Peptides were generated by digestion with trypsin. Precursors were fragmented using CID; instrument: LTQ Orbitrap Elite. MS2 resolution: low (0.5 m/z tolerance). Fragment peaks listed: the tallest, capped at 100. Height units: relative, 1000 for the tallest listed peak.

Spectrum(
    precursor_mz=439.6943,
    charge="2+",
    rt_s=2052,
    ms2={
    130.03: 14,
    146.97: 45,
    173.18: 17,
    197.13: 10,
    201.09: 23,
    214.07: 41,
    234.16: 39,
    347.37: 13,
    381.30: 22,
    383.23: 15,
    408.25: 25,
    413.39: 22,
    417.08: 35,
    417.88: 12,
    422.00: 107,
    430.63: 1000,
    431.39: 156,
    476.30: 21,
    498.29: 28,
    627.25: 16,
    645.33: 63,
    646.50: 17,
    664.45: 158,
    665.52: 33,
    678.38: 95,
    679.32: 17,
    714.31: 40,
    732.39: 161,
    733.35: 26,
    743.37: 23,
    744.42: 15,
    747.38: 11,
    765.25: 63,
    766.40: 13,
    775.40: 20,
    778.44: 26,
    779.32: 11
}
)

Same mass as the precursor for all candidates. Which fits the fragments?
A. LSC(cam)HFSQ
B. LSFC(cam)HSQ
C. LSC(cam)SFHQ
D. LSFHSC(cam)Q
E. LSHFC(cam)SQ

Answer: A, LSC(cam)HFSQ. Counting the matched b and y ions gives 10 for A, 8 for B, 7 for C, 6 for D and 8 for E.

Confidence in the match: confident, 99%
Explained peaks: y1 146.97, b2 201.09, y2 234.16, y3 381.30, precursor-H2O²⁺ 430.63, b4 498.29, b5 645.33, b5 13C 646.50, y5 678.38, y5 13C 679.32, b6-H2O 714.31, b6 732.39, b6 13C 733.35, y6 765.25, y6 13C 766.40